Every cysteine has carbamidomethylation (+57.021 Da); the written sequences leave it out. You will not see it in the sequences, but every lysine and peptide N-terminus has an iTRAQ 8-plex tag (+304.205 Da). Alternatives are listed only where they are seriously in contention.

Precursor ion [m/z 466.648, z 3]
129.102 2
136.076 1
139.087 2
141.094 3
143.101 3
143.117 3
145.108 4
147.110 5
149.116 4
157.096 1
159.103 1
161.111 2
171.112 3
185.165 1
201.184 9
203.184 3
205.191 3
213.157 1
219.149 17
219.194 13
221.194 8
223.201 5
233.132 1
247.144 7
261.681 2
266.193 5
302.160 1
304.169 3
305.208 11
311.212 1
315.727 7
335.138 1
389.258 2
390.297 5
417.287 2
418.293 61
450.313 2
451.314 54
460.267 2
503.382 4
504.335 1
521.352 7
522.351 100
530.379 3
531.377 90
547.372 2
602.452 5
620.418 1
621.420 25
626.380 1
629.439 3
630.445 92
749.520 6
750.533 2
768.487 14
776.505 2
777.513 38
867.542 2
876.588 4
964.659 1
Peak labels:
451.314: y1 +K
522.351: y2 +A
261.681: y2^2+
621.420: y3 +V
311.212: y3^2+
768.487: y4 +F
418.293: b1 +I
531.377: b2 +I
630.445: b3 +V
777.513: b4 +F
876.588: b5 +V
390.297: a1
503.382: a2
602.452: a3
749.520: a4
143.117: int. VA-CO
171.112: int. VA
185.165: int. IV-CO
213.157: int. IV
219.149: int. VF-CO
247.144: int. VF
305.208: intact tag
Suggested sequence: IIVFVAK (prob. 0.99)
PTMs: only the fixed ones; Chemical formula: C54[13C]14H116N14[15N]2O14; Bond coverage: 6 of 6; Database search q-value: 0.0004; Protein: Helicase C-terminal domain-containing protein (PTTT1_LOCUS30320, A0A8J9SZ15); Position in protein: 5-11; Organism: Phaeodactylum tricornutum; Measured neutral mass: 1396.922 Da; Order not shown by the fragments: none

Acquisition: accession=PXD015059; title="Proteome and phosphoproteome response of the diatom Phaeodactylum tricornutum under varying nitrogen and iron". Material from Phaeodactylum tricornutum was analysed. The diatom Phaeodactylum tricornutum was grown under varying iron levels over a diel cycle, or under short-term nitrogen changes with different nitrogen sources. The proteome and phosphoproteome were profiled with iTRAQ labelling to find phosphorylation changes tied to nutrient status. Recorded for this sample: material: cells. Protease for the digest: trypsin. The peptides were measured on LTQ Orbitrap Velos.